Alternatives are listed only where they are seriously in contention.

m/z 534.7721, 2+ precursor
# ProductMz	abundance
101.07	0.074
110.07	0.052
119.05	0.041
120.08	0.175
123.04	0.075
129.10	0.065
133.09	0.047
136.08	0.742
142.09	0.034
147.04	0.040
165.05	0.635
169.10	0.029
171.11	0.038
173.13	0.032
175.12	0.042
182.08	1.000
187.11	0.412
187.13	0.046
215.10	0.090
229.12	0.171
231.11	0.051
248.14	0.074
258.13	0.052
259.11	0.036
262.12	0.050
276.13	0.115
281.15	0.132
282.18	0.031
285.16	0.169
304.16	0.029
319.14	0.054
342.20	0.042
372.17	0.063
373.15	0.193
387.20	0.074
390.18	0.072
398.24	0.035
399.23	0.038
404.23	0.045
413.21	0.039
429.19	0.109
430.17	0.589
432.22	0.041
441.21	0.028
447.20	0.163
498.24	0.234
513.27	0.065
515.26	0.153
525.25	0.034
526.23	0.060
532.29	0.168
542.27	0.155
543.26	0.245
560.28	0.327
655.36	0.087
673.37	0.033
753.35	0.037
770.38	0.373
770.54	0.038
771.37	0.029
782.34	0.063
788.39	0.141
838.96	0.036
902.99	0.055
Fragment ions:
m/z 182.08: y1 +Y
m/z 281.15: y2 +V
m/z 276.13: b2 +QF
m/z 390.18: b3 +N
m/z 447.20: b4 +G
m/z 560.28: b5 +L
m/z 673.37: b6 +L
m/z 788.39: b7 +D
m/z 258.13: b2-18
m/z 259.11: b2-17
m/z 372.17: b3-18
m/z 373.15: b3-17
m/z 429.19: b4-18
m/z 430.17: b4-17
m/z 542.27: b5-18
m/z 543.26: b5-17
m/z 655.36: b6-18
m/z 770.38: b7-18
m/z 771.37: b7-17
m/z 101.07: a1
m/z 248.14: a2
m/z 532.29: a5
m/z 171.11: internal GL
m/z 187.11: internal DV-28
m/z 215.10: internal DV
m/z 229.12: internal LD
m/z 262.12: internal FN
m/z 285.16: internal NGL
m/z 319.14: internal FNG
m/z 342.20: internal LLD
m/z 398.24: internal NGLL
m/z 399.23: internal GLLD
m/z 432.22: internal FNGL
m/z 120.08: immonium F
m/z 136.08: immonium Y
Possible identities:
1. QFNGLLDVY (confidence 50%)
2. QFNGLIDVY (confidence 50%)
Neutral mass: 1067.530 Da

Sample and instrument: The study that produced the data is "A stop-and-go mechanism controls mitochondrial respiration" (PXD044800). The biological material was derived from Saccharomyces cerevisiae. Sample conditions: material: mitochondria. Proteins were digested with trypsin. Source instrument: Orbitrap Exploris 480.